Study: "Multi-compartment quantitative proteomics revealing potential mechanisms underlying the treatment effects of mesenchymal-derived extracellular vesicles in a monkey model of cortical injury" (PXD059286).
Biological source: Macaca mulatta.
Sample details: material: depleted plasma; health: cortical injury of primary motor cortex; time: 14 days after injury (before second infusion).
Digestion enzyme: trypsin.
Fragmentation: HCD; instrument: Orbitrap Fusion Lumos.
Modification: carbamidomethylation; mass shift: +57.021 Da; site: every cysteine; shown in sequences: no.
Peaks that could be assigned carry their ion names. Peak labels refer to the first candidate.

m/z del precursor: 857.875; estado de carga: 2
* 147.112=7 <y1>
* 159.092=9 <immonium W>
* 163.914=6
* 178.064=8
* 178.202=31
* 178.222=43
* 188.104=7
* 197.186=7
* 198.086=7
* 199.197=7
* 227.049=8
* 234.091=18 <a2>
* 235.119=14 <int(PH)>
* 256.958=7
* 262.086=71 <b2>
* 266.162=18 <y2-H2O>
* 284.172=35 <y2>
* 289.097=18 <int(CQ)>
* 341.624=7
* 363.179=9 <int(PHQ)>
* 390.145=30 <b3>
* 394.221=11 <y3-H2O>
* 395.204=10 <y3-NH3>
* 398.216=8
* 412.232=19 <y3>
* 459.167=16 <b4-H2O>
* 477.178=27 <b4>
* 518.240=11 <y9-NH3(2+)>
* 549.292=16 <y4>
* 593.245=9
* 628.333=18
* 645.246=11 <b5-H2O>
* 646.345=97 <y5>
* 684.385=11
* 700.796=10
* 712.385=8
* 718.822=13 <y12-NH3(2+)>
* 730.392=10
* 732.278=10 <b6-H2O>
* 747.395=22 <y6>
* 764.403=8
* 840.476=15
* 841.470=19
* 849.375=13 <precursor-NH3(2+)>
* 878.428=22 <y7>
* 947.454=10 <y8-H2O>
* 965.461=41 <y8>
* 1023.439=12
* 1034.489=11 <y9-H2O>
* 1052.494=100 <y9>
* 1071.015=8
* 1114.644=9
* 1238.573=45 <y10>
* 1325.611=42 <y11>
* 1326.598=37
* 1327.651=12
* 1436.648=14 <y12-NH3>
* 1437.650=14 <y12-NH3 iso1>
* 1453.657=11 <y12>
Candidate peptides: {"TCQSWSSMTPHQHK": 0.99}
Modified residues: only the fixed ones | Molecular formula: C71H107N23O23S2 | Calculated monoisotopic mass: 1713.7352 Da | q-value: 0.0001 | Source protein: Apolipoprotein(a) (LPA, P14417) | Residues: 1088-1101 | Organism: Macaca mulatta | Order taken from the database: T1-C2